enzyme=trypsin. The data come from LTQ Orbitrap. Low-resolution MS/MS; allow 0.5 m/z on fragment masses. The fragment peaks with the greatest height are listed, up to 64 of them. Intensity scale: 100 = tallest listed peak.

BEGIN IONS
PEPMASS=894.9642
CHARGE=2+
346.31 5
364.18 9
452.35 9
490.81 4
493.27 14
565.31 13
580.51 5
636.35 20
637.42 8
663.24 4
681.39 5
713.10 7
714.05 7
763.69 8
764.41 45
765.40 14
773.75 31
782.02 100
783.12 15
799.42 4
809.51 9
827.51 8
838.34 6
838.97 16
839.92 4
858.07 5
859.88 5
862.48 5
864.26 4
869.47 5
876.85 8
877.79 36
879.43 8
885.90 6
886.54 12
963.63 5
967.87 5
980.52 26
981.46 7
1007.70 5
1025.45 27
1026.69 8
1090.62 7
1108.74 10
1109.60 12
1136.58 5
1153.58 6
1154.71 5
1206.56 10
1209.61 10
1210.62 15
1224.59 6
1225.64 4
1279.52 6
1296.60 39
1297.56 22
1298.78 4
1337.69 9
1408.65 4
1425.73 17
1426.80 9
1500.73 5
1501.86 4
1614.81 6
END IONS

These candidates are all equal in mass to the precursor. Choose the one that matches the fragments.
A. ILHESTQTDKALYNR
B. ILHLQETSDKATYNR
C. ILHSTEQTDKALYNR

Option A, ILHESTQTDKALYNR. b and y ions matched: 25 for A, 9 for B and 21 for C.

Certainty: 99%
Peaks accounted for: 782.02 is y13++, 764.41 is y6, 1296.60 is y11, 1025.45 is b9, 980.52 is y8, 1297.56 is y11 isotope, 636.35 is y5, 1425.73 is y12, 493.27 is b4, 765.40 is y6 isotope, 565.31 is y4, 1206.56 is b11-H2O, 1108.74 is y9, 1209.61 is y10, 452.35 is y3, 1337.69 is b12, 809.51 is b7, 1426.80 is y12 isotope, 364.18 is b3, 879.43 is y7, 637.42 is y5 isotope, 1090.62 is y9-H2O, 981.46 is y8 isotope, 1153.58 is b10, 1224.59 is b11, 1614.81 is b14, 885.90 is prec-H2O++, 838.34 is y14++, 963.63 is y8-NH3, 1136.58 is b10-NH3, 681.39 is b6, 1500.73 is b13, 346.31 is b3-H2O, 862.48 is y7-NH3, 1154.71 is b10 isotope, 1408.65 is y12-NH3, 663.24 is b6-H2O, 490.81 is y8++, 1225.64 is b11 isotope, 1501.86 is b13 isotope